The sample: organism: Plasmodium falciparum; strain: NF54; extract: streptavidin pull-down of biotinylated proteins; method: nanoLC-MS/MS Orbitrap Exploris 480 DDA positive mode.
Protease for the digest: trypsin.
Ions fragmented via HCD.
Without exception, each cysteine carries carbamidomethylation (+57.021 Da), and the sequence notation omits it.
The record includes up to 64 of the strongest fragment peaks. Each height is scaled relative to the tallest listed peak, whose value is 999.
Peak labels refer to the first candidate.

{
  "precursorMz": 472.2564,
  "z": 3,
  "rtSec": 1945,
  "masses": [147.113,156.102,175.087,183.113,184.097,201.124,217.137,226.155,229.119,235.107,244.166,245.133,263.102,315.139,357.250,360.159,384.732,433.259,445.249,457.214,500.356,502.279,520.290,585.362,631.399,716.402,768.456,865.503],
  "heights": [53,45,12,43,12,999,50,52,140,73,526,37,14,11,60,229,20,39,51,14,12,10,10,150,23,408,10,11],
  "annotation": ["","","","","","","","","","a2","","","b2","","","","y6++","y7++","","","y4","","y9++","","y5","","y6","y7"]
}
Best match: DFISSPHMIVIR (prob. 0.90)
PTMs: none | Error: +2.5 ppm | Explained intensity: 7% | Bond coverage: 6 of 11 | Precursor neutral mass: 1413.747 Da | Order not shown by the fragments: D1-F2, I9-R12
Probably mixed in: DIMLDIPK, charge 2, m/z 472.76; its peaks: y1 at 147.11, b2 at 229.12, y2 at 244.17, y3 at 357.25, b3 at 360.16, y5 at 585.36, y6 at 716.40